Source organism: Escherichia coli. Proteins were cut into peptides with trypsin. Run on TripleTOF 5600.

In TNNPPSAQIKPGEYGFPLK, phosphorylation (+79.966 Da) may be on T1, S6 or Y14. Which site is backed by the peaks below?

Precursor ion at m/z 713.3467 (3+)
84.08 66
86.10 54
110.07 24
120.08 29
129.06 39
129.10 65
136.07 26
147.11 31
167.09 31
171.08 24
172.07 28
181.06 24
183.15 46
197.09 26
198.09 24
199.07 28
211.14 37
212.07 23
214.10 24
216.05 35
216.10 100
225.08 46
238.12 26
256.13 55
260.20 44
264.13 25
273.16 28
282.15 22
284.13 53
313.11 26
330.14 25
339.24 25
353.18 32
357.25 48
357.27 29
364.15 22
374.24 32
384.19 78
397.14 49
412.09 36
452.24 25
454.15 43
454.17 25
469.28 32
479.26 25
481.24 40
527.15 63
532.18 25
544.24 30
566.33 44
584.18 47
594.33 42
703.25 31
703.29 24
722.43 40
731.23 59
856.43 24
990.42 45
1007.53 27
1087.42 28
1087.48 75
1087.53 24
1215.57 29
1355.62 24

The ion evidence from y9^2 at 544.24, y8 at 990.42 and y9 at 1087.48 matches a modified Y14 and not a modification on S6. Judged by b2 at 216.10, y8 at 990.42 and y9 at 1087.48, the fit is to Y14 and not to T1. The peptide is TNNPPSAQIKPGEY(ph)GFPLK; the site is Y14.

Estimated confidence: near certain
Annotation: 120.08 is imm F, 129.10 is y1-18, 147.11 is y1, 198.09 is b2-18, 199.07 is b2-17, 216.10 is b2, 238.12 is int(PSA-18), 256.13 is int(PSA), 260.20 is y2, 264.13 is int(PPS-18), 282.15 is int(PPS), 330.14 is b3, 353.18 is int(PPSA), 357.25 is y3, 527.15 is int(PGEY(ph)), 544.24 is y9^2, 584.18 is int(PGEY(ph)G), 856.43 is y15^2, 990.42 is y8, 1087.48 is y9, 1215.57 is y10